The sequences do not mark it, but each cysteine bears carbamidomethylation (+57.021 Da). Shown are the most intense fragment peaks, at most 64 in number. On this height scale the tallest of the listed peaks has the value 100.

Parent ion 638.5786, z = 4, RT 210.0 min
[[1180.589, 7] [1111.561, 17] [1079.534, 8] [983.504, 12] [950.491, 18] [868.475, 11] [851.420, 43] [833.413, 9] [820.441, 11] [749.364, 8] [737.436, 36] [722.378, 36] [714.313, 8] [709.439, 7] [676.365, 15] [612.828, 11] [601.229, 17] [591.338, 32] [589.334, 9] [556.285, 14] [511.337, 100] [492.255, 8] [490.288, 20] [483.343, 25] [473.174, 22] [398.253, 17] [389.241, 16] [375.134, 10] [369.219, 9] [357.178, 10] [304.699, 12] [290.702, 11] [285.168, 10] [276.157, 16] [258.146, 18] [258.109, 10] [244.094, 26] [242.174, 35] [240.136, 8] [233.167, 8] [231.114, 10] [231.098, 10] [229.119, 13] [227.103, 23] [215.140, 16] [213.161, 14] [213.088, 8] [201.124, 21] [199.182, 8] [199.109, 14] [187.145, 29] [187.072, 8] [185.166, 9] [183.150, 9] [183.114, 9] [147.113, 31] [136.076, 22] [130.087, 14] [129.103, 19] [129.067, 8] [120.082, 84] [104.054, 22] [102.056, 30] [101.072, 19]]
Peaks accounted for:
101.072	a2+
102.056	Imm-E
104.054	Imm-M
120.082	Imm-F
129.067	b2+
129.103	y1-H2O+
130.087	y1-NH3+
147.113	y1+
187.145	internal-TL-CO
199.109	internal-PE-CO
201.124	internal-EV-CO
213.088	internal-TE-H2O
215.140	internal-TL
227.103	internal-PE
229.119	internal-EV
231.098	internal-TE
244.094	internal-DQ
258.146	y2-H2O+
276.157	y2+
285.168	b3+
304.699	b6++
357.178	internal-DQI
369.219	b7++
375.134	internal-MDQ
389.241	y3+
398.253	b4+
473.174	internal-PEMD
483.343	a5+
490.288	y4+
492.255	b9++
511.337	b5+
556.285	b10++
591.338	y5+
601.229	internal-PEMDQ
612.828	b11++
709.439	a7+
714.313	internal-PEMDQI
722.378	y6+
737.436	b7+
833.413	y7-H2O+
851.420	y7+
868.475	b8+
950.491	y8+
983.504	b9+
1079.534	y9+
1111.561	b10+
1180.589	y10+
Candidates, best first:
1) GARLIPEMDQIFTEVEMTTLEK, 0.99
Chemical formula: C111H183N27O37S2
Precursor mass error: +5.6 ppm
Backbone bonds with an ion: 20 of 21
Protein match: Hypoxia up-regulated protein 1 (HYOU1, Q9Y4L1)

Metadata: Organism: Homo sapiens. Sample details: method: Q Exactive, LC-MS/MS. Digestion: trypsin. The technique used to fragment the peptides was HCD.